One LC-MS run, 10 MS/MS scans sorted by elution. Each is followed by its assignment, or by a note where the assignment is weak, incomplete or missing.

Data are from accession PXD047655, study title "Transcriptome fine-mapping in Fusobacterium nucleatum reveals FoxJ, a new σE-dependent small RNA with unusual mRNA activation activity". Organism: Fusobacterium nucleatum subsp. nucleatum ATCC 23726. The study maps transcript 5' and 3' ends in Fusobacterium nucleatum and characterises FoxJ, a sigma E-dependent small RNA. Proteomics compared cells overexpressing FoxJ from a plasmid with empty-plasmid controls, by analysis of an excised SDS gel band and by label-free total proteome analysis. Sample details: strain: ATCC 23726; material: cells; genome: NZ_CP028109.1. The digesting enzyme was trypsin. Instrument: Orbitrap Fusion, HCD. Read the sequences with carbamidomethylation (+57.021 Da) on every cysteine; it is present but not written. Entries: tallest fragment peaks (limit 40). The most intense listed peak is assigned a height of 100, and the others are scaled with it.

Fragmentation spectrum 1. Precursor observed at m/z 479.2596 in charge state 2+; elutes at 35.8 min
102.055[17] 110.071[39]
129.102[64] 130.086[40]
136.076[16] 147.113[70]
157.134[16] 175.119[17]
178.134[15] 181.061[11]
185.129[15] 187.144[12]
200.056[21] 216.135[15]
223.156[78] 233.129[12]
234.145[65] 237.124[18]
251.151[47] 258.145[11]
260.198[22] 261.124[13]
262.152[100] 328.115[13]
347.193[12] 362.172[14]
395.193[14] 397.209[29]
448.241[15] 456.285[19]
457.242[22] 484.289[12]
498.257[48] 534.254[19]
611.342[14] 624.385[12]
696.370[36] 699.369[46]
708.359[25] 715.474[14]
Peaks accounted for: y1 at 175.119, y2 at 262.152, b4 at 484.289, b6 at 696.370
Sequence: RDVLPDSR
Est. probability: 90%
Other possibilities: none
Precursor error: +0.7 ppm
Observed mass: 956.505 Da

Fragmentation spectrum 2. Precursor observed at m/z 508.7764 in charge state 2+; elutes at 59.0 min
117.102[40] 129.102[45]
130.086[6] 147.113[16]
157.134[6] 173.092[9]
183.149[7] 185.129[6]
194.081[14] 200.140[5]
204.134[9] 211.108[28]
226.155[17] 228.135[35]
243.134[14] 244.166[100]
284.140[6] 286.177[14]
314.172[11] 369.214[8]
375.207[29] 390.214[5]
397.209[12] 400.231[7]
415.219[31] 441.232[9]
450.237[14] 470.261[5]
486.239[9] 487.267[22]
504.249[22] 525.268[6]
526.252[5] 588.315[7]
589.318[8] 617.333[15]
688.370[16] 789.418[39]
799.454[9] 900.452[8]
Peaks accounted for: y1-H2O at 129.102, y1-NH3 at 130.086, y1 at 147.113, internal AI-CO at 157.134, internal TA at 173.092, internal AI at 185.129, a2 at 200.140, b2-NH3 at 211.108, y2-H2O at 226.155, b2 at 228.135, internal IE at 243.134, y2 at 244.166, internal TAI at 286.177, internal AIE at 314.172, y3 at 375.207, internal TAIE at 415.219, y8-H2O²⁺ at 450.237, y4-H2O at 486.239, y4 at 504.249, y5 at 617.333, y6 at 688.370, y7 at 789.418, y8-NH3 at 900.452
Sequence: VQTAIEMPK
Est. probability: 99%
Other possibilities: none
Precursor error: +1.0 ppm
Observed mass: 1015.538 Da

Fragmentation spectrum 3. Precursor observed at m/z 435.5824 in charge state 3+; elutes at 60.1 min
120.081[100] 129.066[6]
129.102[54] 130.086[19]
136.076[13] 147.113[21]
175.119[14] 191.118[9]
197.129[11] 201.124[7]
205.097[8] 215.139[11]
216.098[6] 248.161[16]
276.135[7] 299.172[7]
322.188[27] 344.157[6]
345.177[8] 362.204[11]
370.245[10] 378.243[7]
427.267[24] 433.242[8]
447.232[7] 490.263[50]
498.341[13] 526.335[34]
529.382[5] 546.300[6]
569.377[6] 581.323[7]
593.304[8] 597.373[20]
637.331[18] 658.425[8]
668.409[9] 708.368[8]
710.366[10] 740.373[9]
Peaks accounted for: imm F at 120.081, internal AG at 129.066, y1-H2O at 129.102, y1-NH3 at 130.086, y1 at 147.113, internal FG at 205.097, internal NT at 216.098, y2 at 248.161, internal AFG at 276.135, internal GIAG at 299.172, internal GANT at 344.157, y3-NH3 at 345.177, y3 at 362.204, b4 at 370.245, b5 at 427.267, y4 at 433.242, y5 at 490.263, a6 at 498.341, b6 at 526.335, a7 at 569.377, b7 at 597.373, y6 at 637.331, b8 at 668.409, y7 at 708.368
Sequence: KGIAGVAAFGANTK
Est. probability: 99%
Other possibilities: none
Precursor error: +0.4 ppm
Observed mass: 1303.725 Da

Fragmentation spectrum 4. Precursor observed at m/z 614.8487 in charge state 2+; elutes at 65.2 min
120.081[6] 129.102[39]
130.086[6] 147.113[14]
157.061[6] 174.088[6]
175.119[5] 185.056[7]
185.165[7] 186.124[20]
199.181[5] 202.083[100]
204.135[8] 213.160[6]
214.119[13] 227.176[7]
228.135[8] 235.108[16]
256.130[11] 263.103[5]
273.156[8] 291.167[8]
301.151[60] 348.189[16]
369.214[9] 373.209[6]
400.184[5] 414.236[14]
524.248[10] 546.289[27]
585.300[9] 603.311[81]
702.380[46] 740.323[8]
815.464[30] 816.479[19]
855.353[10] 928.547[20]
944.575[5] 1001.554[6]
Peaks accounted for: y1-H2O at 129.102, y1-NH3 at 130.086, y1 at 147.113, a2 at 174.088, b2-NH3 at 185.056, internal VL-CO at 185.165, y2-H2O at 186.124, internal LL-CO at 199.181, b2 at 202.083, y2 at 204.135, internal VL at 213.160, internal NV at 214.119, internal LL at 227.176, internal GPT at 256.130, a3 at 273.156, y3 at 291.167, b3 at 301.151, y4 at 348.189, internal PTGSG at 400.184, b4 at 414.236, y6 at 546.289, y7-H2O at 585.300, y7 at 603.311, y8 at 702.380, y9 at 815.464, y10 at 928.547
Sequence: SNVLLVGPTGSGK
Est. probability: 99%
Other possibilities: none
Precursor error: +0.4 ppm
Observed mass: 1227.683 Da

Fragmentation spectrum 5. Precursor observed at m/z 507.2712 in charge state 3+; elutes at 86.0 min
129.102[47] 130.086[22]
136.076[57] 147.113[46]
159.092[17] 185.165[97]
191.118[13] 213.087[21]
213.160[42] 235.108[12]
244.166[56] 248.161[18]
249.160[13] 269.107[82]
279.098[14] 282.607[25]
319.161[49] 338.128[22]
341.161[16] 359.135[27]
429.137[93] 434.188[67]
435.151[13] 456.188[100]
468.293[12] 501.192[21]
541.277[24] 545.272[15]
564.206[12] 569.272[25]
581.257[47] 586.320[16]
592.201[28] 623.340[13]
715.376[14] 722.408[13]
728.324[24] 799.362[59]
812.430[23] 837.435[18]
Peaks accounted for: y1-H2O at 129.102, y1-NH3 at 130.086, y1 at 147.113, y2 at 248.161, y10-NH3²⁺ at 545.272, b6 at 586.320, y5 at 623.340, y6 at 722.408, y7 at 837.435
Sequence: DGKLTAPDVDFLTK
Est. probability: 90%
Other possibilities: none
Precursor error: -0.8 ppm
Observed mass: 1518.792 Da
Probably mixed in: MHCYIPGWDIPK [z=3] - y2 at 244.166, b2 at 269.107, b3 at 429.137, b4 at 592.201, y6 at 715.376, y7 at 812.430

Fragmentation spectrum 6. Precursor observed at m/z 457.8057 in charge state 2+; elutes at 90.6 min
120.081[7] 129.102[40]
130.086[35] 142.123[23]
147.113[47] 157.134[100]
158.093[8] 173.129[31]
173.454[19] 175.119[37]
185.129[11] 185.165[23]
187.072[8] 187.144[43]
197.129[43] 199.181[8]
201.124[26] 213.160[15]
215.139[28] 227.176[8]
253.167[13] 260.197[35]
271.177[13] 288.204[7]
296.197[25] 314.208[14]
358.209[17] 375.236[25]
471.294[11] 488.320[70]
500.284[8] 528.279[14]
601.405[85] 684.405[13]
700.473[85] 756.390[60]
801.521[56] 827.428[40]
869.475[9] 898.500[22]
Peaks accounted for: y1-NH3 at 158.093, internal TV-CO at 173.129, y1 at 175.119, internal VI-CO at 185.165, a2 at 187.144, b2-H2O at 197.129, internal II-CO at 199.181, internal TV at 201.124, internal VI at 213.160, b2 at 215.139, internal II at 227.176, y2-NH3 at 271.177, y2 at 288.204, b3-H2O at 296.197, b3 at 314.208, y3-NH3 at 358.209, y3 at 375.236, y4-NH3 at 471.294, y4 at 488.320, y5 at 601.405, y6 at 700.473, y7 at 801.521
Sequence: ITVIISLR
Est. probability: 50%
Other possibilities: ITVILSLR, probability 50%
The I/L forms fit the peaks equally well.
Observed mass: 913.597 Da

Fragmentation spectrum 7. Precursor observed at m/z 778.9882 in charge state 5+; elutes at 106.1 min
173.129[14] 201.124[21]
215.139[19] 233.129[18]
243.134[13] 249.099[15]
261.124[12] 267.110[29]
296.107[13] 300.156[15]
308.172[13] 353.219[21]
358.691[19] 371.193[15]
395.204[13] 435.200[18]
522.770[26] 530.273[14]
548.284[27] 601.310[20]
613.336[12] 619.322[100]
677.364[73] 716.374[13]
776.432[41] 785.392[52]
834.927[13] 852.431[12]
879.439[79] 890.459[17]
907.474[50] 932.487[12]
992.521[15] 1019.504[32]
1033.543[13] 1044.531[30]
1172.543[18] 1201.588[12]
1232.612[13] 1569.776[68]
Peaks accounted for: internal SI-CO at 173.129, internal SI at 201.124, internal LE-CO at 215.139, internal PY-CO at 233.129, internal LE at 243.134, b2-H2O at 249.099, internal PY at 261.124, b2 at 267.110, internal LEG at 300.156, internal GHL at 308.172, internal PAIA at 353.219, b7²⁺ at 358.691, internal SGHL at 395.204, b4 at 435.200, y8²⁺ at 522.770, b5-H2O at 530.273, b5 at 548.284, b6-H2O at 601.310, internal PAIAPY at 613.336, b6 at 619.322, y5 at 677.364, b7 at 716.374, y6 at 776.432, y13²⁺ at 785.392, y14²⁺ at 834.927, y22³⁺ at 852.431, b8 at 879.439, y7 at 907.474, b9 at 992.521, y8 at 1044.531, y13 at 1569.776
Sequence: EHPAIAPYLEGGTSIEYSGHLVPEEGLHMVPELYR
Est. probability: 90%
Other possibilities: none
Precursor error: +1.6 ppm
Observed mass: 3889.905 Da

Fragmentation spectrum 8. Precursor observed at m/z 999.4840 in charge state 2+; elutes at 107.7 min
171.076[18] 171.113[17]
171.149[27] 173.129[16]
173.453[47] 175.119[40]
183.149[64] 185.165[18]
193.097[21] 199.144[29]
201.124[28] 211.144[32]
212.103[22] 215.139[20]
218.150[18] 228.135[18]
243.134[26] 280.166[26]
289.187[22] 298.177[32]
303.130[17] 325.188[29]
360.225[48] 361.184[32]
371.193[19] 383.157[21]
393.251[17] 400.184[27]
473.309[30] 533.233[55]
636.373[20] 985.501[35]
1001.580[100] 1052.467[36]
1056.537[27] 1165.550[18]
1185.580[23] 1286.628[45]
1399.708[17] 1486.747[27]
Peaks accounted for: a2 at 171.149, y1 at 175.119, b2 at 199.144, y3 at 361.184, y5 at 533.233, b10-H2O at 985.501, y10 at 1052.467, y11 at 1165.550
Sequence: VVVGYEADLGLAYDGDADR
Est. probability: 90%
Other possibilities: none
Precursor error: +7.8 ppm
Observed mass: 1996.953 Da
Probably mixed in: STNPISLTEAGEYYIAAAK [z=2] - y2 at 218.150, y3 at 289.187, b3 at 303.130, y4 at 360.225, b4 at 400.184, y5 at 473.309, y6 at 636.373, y10 at 1056.537, y11 at 1185.580, y12 at 1286.628, y13 at 1399.708, y14 at 1486.747

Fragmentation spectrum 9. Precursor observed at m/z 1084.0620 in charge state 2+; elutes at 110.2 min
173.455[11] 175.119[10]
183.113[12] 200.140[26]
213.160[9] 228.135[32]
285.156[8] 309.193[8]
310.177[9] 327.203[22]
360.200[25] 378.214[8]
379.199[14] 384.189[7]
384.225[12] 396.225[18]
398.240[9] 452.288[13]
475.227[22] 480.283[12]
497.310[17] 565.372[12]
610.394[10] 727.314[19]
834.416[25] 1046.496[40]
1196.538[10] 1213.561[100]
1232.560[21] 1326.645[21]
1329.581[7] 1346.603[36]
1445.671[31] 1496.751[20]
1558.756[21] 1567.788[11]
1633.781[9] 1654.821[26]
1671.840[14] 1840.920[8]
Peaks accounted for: y1 at 175.119, a2 at 200.140, b2 at 228.135, b3-H2O at 309.193, b3-NH3 at 310.177, b3 at 327.203, y3 at 360.200, b4-H2O at 396.225, y4 at 475.227, y6 at 727.314, y10-NH3 at 1196.538, y10 at 1213.561, y11 at 1326.645, y13 at 1496.751, y14 at 1567.788, y15 at 1654.821, y17 at 1840.920
Sequence: QVVSVSAGLIPFLEHDDANR
Est. probability: 99%
Other possibilities: none
Precursor error: +1.2 ppm
Observed mass: 2166.109 Da
Probably mixed in: LGLNVLLVNGEPDQMTEIGR [z=2] - b4 at 398.240, b5 at 497.310, b6 at 610.394, y7 at 834.416, y9 at 1046.496, y11 at 1232.560, y12 at 1346.603, y13 at 1445.671, y14 at 1558.756, y15 at 1671.840

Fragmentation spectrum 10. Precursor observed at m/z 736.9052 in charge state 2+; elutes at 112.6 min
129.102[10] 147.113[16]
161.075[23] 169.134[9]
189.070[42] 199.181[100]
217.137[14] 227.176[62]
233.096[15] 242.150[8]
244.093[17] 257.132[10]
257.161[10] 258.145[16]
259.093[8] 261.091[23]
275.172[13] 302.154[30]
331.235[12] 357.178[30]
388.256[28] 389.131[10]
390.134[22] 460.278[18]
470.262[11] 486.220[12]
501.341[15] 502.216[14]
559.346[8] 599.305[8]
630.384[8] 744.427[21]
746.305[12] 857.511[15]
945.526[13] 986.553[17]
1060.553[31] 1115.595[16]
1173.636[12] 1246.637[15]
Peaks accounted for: y1-H2O at 129.102, y1 at 147.113, a2 at 199.181, b2 at 227.176, internal ME-CO at 233.096, internal LQ at 242.150, internal NE at 244.093, y2-H2O at 257.161, y2-NH3 at 258.145, internal EE at 259.093, internal ME at 261.091, y2 at 275.172, internal EIN at 357.178, y3 at 388.256, internal MEE at 390.134, internal INEI at 470.262, internal EEIN at 486.220, y4 at 501.341, y5 at 630.384, y6 at 744.427, y7 at 857.511, y8 at 986.553, y9 at 1115.595, y10 at 1246.637
Sequence: ILMEEINEILQK
Est. probability: 99%
Other possibilities: none
Precursor error: +0.2 ppm
Observed mass: 1471.796 Da
Probably mixed in: GMLIDSADLVEALK [z=2] - b2 at 189.070, b3 at 302.154, y3 at 331.235, y4 at 460.278, y5 at 559.346, y9 at 945.526, y10 at 1060.553, y11 at 1173.636